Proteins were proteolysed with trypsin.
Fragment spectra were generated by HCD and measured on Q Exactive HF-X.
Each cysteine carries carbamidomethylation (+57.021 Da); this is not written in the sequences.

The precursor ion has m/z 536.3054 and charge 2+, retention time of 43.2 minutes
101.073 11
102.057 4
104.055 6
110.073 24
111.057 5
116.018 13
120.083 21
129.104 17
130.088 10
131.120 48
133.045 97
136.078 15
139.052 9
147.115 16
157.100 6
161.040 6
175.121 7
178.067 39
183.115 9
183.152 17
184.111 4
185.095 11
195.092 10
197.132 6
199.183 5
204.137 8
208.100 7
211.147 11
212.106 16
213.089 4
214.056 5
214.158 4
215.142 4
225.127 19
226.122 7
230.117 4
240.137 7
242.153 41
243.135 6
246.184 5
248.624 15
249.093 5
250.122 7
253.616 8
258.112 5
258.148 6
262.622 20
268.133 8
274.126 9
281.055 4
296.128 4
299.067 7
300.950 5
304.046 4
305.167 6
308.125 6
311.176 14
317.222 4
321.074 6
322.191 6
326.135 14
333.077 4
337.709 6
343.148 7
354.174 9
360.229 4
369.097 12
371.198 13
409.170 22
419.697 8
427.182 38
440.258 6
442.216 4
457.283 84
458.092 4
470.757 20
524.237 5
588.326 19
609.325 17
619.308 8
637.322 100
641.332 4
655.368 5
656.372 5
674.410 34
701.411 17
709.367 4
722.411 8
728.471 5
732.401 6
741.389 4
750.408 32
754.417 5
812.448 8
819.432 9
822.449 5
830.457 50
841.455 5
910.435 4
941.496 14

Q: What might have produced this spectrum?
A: LQELMPNVK
Reliability: 99%

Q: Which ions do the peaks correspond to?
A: 457.283 [y4] | 830.457 [y7] | 242.153 [b2] | 470.757 [y8-H2O 2+] | 225.127 [b2-NH3] | 588.326 [y5] | 701.411 [y6] | 129.104 [y1-H2O] | 147.115 [y1] | 311.176 [internal-PNV] | 941.496 [y8-NH3] | 371.198 [b3] | 101.073 [imm. Q] | 130.088 [y1-NH3] | 354.174 [b3-NH3] | 812.448 [y7-H2O] | 343.148 [internal-MPN] | 440.258 [y4-NH3] | 104.055 [imm. M] | 246.184 [y2] | 102.057 [imm. E] | 360.229 [y3] | 214.158 [a2] | 442.216 [internal-MPNV]

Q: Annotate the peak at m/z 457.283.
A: Identity of m/z 457.283: y4 - the last 4 residues (PNVK), charge 1+.

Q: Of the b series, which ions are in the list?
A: b2 and b3.

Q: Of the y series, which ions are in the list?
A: y1, y2, y3, y4, y5, y6 and y7.